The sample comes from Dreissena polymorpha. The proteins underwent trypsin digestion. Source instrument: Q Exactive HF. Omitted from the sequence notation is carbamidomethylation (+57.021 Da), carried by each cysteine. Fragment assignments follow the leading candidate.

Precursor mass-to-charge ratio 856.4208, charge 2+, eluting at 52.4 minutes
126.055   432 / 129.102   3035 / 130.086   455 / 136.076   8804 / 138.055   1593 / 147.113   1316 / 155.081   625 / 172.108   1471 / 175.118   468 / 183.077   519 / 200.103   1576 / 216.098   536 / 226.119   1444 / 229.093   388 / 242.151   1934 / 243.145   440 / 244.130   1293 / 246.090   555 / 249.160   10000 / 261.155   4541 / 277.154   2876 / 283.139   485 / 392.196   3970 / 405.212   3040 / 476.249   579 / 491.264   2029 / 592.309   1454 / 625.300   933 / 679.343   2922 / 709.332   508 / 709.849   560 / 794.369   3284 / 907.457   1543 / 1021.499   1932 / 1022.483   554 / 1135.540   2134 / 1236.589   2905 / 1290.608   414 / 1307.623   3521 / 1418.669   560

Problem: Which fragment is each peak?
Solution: y1-H2O 129.102, y1-NH3 130.086, immonium Y 136.076, y1 147.113, internal-QA-CO 172.108, internal-QA 200.103, internal-TN 216.098, internal-NN 229.093, internal-LQ 242.151, y2-H2O 243.145, y2-NH3 244.130, internal-MN 246.090, a2 249.160, y2 261.155, b2 277.154, y3 392.196, b3 405.212, b4 476.249, y4 491.264, y5 592.309, y6 679.343, y7 794.369, y8 907.457, y9 1021.499, y10 1135.540, y11 1236.589, y12-NH3 1290.608, y12 1307.623

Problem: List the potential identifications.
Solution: YLQATNNLDSTVMNK
Probability: 0.99

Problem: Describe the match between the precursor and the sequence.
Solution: Referenced to the computed m/z of 856.4196, the error is +1.4 ppm.

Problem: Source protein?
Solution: Uncharacterized protein (DPMN_036581, A0A9D4RNZ0), residues 1009 to 1023.

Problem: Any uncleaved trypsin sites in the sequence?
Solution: No site was missed.